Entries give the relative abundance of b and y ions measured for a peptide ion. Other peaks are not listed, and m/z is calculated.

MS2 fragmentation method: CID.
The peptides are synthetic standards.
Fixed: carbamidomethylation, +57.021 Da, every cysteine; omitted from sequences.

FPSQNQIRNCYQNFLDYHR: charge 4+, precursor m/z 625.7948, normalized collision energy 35
197.428 <2> "y(4)^3" / 238.124 <4> "y(3)^2"
245.128 <8> "b(2)" / 284.145 <1> "y(6)^3"
295.638 <7> "y(4)^2" / 312.178 <7> "y(2)"
322.159 <3> "y(7)^3" / 332.160 <1> "b(3)"
352.180 <8> "y(5)^2" / 419.200 <2> "y(9)^3"
425.714 <8> "y(6)^2" / 460.219 <4> "b(4)"
472.544 <5> "y(10)^3" / 475.241 <31> "y(3)"
482.735 <7> "y(7)^2" / 486.257 <6> "b(8)^2"
510.558 <5> "y(11)^3" / 543.278 <8> "b(9)^2"
546.765 <4> "y(8)^2" / 562.592 <7> "y(12)^3"
574.262 <15> "b(5)" / 590.268 <100> "y(4)"
600.286 <63> "y(13)^3" / 642.972 <2> "y(14)^3"
680.987 <13> "y(15)^3" / 702.321 <3> "b(6)"
703.352 <73> "y(5)" / 704.825 <44> "b(11)^2"
708.312 <8> "y(10)^2" / 723.673 <15> "y(16)^3"
752.684 <88> "y(17)^3" / 765.333 <10> "y(11)^2"
768.854 <36> "b(12)^2" / 776.020 <7> "b(18)^3"
785.035 <41> "y(18)^3" / 815.405 <15> "b(7)"
825.876 <69> "b(13)^2" / 843.384 <8> "y(12)^2"
850.421 <14> "y(6)" / 899.926 <37> "y(13)^2"
955.952 <4> "b(15)^2" / 963.955 <2> "y(14)^2"
964.464 <10> "y(7)" / 971.506 <2> "b(8)"
1013.465 <14> "b(16)^2" / 1020.977 <3> "y(15)^2"
1094.997 <2> "b(17)^2"

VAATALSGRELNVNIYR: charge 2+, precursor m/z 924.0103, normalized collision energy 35
338.182 <6> "y(2)" / 343.198 <2> "b(4)"
414.235 <4> "b(5)" / 451.266 <6> "y(3)"
510.777 <1> "y(8)^2" / 527.319 <3> "b(6)"
565.309 <13> "y(4)" / 588.828 <2> "y(9)^2"
592.325 <6> "b(12)^2" / 614.351 <1> "b(7)"
617.339 <7> "y(10)^2" / 641.859 <5> "b(13)^2"
660.855 <6> "y(11)^2" / 664.378 <13> "y(5)"
698.881 <3> "b(14)^2" / 717.397 <8> "y(12)^2"
752.915 <10> "y(13)^2" / 755.423 <7> "b(15)^2"
778.421 <21> "y(6)" / 803.439 <4> "y(14)^2"
827.473 <19> "b(9)" / 836.954 <2> "b(16)^2"
838.958 <8> "y(15)^2" / 874.476 <8> "y(16)^2"
891.505 <100> "y(7)" / 956.516 <21> "b(10)"
1020.547 <35> "y(8)" / 1069.600 <19> "b(11)"
1183.643 <20> "b(12)" / 1233.670 <2> "y(10)"
1282.711 <18> "b(13)" / 1320.702 <2> "y(11)"
1396.754 <22> "b(14)" / 1509.838 <15> "b(15)"
1672.902 <39> "b(16)"

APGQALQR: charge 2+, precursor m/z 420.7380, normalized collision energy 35
169.097 <6> "b(2)" / 175.119 <7> "y(1)"
226.119 <2> "b(3)" / 303.178 <6> "y(2)"
336.693 <3> "y(6)^2" / 354.177 <8> "b(4)"
385.219 <100> "y(7)^2" / 416.262 <5> "y(3)"
487.299 <20> "y(4)" / 538.298 <2> "b(6)"
615.357 <4> "y(5)" / 666.357 <2> "b(7)"
672.379 <24> "y(6)" / 769.432 <1> "y(7)"

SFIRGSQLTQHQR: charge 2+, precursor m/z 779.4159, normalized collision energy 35
235.108 <6> "b(2)" / 303.178 <8> "y(2)"
348.192 <4> "b(3)" / 440.236 <18> "y(3)"
504.293 <27> "b(4)" / 527.773 <4> "y(9)^2"
559.801 <2> "b(10)^2" / 561.314 <6> "b(5)"
568.295 <16> "y(4)" / 605.824 <20> "y(10)^2"
628.331 <18> "b(11)^2" / 648.346 <6> "b(6)"
662.366 <14> "y(11)^2" / 669.343 <31> "y(5)"
692.360 <39> "b(12)^2" / 735.900 <14> "y(12)^2"
889.489 <18> "b(8)" / 910.485 <14> "y(7)"
990.537 <12> "b(9)" / 997.517 <20> "y(8)"
1054.539 <100> "y(9)" / 1118.595 <47> "b(10)"
1255.654 <31> "b(11)" / 1383.713 <37> "b(12)"

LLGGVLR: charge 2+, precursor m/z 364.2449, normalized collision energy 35
227.175 <41> "b(2)" / 284.197 <2> "b(3)"
288.203 <2> "y(2)" / 307.703 <1> "y(6)^2"
341.218 <2> "b(4)" / 440.287 <2> "b(5)"
444.293 <2> "y(4)" / 501.314 <100> "y(5)"
614.398 <4> "y(6)"

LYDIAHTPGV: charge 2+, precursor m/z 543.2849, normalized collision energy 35
272.160 <12> "y(3)" / 277.155 <29> "b(2)"
357.184 <1> "b(6)^2" / 373.208 <8> "y(4)"
392.182 <30> "b(3)" / 405.211 <3> "y(8)^2"
407.708 <2> "b(7)^2" / 456.235 <8> "b(8)^2"
484.745 <76> "b(9)^2" / 486.743 <18> "y(9)^2"
505.266 <17> "b(4)" / 510.267 <14> "y(5)"
576.303 <4> "b(5)" / 581.304 <31> "y(6)"
694.388 <22> "y(7)" / 713.362 <11> "b(6)"
809.415 <100> "y(8)" / 814.409 <16> "b(7)"
968.484 <7> "b(9)" / 972.479 <8> "y(9)"

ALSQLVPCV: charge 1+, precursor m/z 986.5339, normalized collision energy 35
375.170 <21> "y(3)" / 400.219 <2> "b(4)"
474.238 <4> "y(4)" / 513.303 <8> "b(5)"
612.372 <100> "b(6)" / 709.424 <1> "b(7)"
802.413 <1> "y(7)" / 869.455 <5> "b(8)"

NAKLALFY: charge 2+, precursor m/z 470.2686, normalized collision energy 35
182.081 <49> "y(1)" / 186.087 <6> "b(2)"
314.182 <3> "b(3)" / 329.150 <45> "y(2)"
379.732 <47> "b(7)^2" / 413.247 <1> "y(7)^2"
427.266 <3> "b(4)" / 442.234 <27> "y(3)"
498.303 <14> "b(5)" / 513.271 <2> "y(4)"
611.388 <49> "b(6)" / 626.355 <6> "y(5)"
754.450 <21> "y(6)" / 758.456 <100> "b(7)"
825.487 <1> "y(7)"